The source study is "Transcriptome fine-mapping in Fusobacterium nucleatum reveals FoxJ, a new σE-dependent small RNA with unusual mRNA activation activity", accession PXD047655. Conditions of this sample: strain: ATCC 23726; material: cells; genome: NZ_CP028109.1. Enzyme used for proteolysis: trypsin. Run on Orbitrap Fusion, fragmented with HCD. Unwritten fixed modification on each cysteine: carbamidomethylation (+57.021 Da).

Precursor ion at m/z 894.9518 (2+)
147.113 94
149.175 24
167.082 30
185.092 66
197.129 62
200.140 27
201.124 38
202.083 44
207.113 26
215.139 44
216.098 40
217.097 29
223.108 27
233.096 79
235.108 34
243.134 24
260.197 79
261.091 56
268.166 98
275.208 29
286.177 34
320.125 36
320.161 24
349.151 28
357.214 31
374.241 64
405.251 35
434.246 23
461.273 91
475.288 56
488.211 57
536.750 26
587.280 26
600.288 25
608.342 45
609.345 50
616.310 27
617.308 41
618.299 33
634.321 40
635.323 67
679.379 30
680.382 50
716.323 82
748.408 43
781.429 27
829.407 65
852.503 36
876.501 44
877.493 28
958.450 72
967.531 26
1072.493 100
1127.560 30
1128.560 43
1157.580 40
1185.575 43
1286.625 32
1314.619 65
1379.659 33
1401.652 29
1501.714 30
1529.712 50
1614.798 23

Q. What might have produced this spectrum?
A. SREDVEIENLESQIK
Probability correct: 85%
Alternatives: SREDVEIENIESQIK, 15%
Leucine and isoleucine cannot be told apart here.

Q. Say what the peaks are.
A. 1072.493 is b9; 147.113 is y1; 716.323 is b6; 260.197 is y2; 958.450 is b8; 829.407 is b7; 1314.619 is b11; 488.211 is b4; 475.288 is y4; 1529.712 is b13; 1185.575 is b10; 1157.580 is a10; 1286.625 is a11; 1501.714 is a13; 1401.652 is b12; 536.750 is b9^2; 587.280 is b5